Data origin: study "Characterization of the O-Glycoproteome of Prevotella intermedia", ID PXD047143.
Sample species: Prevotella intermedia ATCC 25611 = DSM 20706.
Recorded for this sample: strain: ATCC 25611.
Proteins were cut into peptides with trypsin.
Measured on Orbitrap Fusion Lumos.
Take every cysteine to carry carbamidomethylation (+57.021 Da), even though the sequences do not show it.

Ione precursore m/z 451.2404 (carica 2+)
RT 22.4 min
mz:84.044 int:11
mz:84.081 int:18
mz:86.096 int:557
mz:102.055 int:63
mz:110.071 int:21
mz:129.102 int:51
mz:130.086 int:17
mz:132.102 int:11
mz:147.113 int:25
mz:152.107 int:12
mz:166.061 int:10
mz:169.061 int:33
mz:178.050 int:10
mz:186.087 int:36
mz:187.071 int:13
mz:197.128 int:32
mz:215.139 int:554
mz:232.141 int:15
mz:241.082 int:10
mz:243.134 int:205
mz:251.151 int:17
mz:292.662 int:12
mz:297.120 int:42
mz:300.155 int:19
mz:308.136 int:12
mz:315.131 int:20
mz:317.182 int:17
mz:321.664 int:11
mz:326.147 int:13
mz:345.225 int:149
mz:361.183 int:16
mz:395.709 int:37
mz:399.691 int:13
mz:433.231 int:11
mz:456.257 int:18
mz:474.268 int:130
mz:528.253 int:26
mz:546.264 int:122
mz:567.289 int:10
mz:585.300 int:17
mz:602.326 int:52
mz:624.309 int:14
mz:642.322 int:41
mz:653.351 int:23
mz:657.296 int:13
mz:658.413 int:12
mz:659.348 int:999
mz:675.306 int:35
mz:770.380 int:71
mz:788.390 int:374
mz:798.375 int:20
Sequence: LEGQEGRL
ID confidence: 0.99
Modified residues: none | Elemental formula: C37H64N12O14 | Theoretical neutral mass: 900.4665 Da | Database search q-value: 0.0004 | Observed mass: 900.466 Da | Termini: one end was not made by the enzyme
Annotated peaks:
y1	132.102
y3	345.225
y4	474.268
y5	602.326
y6	659.348
y7	788.390
b2	243.134
b3	300.155
b7	770.380
y4-H2O	456.257
y5-NH3	585.300
y5-H2O^2+	292.662
y6-NH3	642.322
y6-NH3^2+	321.664
a2	215.139
int. EG-H2O	169.061
int. GQ	186.087
int. EG	187.071
int. EGQ-H2O	297.120
int. EGQ	315.131
imm(E-H2O)	84.044
imm(L/I)	86.096
imm(E)	102.055